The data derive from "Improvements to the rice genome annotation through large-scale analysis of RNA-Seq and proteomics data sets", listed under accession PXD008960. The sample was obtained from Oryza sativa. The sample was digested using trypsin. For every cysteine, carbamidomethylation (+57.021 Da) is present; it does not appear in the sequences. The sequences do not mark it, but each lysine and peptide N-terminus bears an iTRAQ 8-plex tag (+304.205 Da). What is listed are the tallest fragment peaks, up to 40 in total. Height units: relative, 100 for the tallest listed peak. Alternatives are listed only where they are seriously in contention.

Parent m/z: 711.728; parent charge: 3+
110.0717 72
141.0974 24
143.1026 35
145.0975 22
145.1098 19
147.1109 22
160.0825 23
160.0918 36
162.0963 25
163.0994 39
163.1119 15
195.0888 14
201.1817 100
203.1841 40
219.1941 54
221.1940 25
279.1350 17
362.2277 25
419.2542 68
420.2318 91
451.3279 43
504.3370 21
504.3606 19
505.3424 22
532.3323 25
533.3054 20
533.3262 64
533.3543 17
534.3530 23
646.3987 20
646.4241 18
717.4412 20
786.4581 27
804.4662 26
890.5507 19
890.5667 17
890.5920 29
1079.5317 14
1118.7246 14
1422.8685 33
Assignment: DLLASLHGQGEQEK
Reliability: highly likely, 90%
Modified residues: only the fixed ones; Formula: C78[13C]14H153N25[15N]2O30; Share of listed intensity explained: 27%; Backbone bonds with an ion: 6 of 13; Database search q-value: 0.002; From protein: 26S proteasome non-ATPase regulatory subunit 4 homolog (RPN10, O82143); Protein positions: 376-389; Organism: Oryza sativa; Measured neutral mass: 2132.162 Da
Ion assignments: immonium H = 110.0717; b1 = 420.2318; b2 = 533.3262; b3 = 646.3987; b4 = 717.4412; b5-H2O = 786.4581; b5 = 804.4662; y7 = 1079.5317